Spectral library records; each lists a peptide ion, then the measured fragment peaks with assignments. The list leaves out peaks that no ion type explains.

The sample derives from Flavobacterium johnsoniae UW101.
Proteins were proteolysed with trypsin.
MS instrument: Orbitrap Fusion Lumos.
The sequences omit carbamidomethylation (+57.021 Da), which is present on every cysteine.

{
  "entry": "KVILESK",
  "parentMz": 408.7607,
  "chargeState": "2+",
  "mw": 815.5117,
  "peaks": [[101.106,62,"a1"],[102.054,51,"Imm-E"],[129.101,1000,"y1-H2O"],[130.085,103,"y1-NH3"],[147.112,139,"y1"],[185.164,65,"internal VI-CO"],[199.179,89,"internal IL-CO"],[200.175,37,"a2"],[210.159,50,"b2-H2O"],[211.143,119,"b2-NH3"],[213.159,122,"internal VI"],[216.133,131,"y2-H2O"],[227.174,125,"internal IL"],[228.169,37,"b2"],[234.144,641,"y2"],[243.133,69,"internal LE"],[323.243,36,"b3-H2O"],[324.227,44,"b3-NH3"],[326.242,66,"internal VIL"],[330.164,52,"internal LES"],[341.253,29,"b3"],[345.175,273,"y3-H2O"],[356.216,63,"internal ILE"],[363.186,212,"y3"],[400.248,65,"prec-NH3²⁺"],[443.248,22,"internal ILES"],[454.337,22,"b4"],[455.284,35,"internal VILE"],[458.259,34,"y4-H2O"],[476.269,321,"y4"],[571.342,39,"y5-H2O"],[583.379,27,"b5"],[589.352,503,"y5"],[670.410,29,"b6"],[688.420,341,"y6"]]
}
Confidence in the match: very strong